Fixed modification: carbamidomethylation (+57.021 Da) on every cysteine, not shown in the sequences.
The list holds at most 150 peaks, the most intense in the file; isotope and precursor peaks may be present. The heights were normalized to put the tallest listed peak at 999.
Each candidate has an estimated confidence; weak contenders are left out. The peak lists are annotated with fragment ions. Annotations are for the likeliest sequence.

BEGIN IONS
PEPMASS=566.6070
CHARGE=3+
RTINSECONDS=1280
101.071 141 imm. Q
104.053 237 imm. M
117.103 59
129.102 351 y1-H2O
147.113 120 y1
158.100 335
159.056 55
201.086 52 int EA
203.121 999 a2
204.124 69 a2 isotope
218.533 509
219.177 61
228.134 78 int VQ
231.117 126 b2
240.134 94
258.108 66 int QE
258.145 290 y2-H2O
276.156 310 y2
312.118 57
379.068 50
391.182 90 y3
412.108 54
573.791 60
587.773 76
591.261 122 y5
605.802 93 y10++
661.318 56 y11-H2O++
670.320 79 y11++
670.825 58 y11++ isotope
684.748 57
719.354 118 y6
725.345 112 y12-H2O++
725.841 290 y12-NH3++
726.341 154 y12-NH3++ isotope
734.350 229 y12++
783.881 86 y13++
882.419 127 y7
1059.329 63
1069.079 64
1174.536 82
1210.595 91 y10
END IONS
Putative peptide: MVQEAEKYKAEDEK 99%
Modifications: none
Formula: C72H116N18O27S
Precursor mass error: +0.8 ppm
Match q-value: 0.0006
From protein: Heat shock cognate 71 kDa protein (Hspa8, P63017)
Residues: 518-531
Organism: Mus musculus
Precursor neutral mass: 1696.799 Da
Order not shown by the fragments: A5-K7, A10-E11

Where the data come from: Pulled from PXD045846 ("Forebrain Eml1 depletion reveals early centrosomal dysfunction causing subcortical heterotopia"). The biological material was derived from Mus musculus. Proteins were cut into peptides with trypsin. MS2 spectra: HCD, acquired on Q Exactive.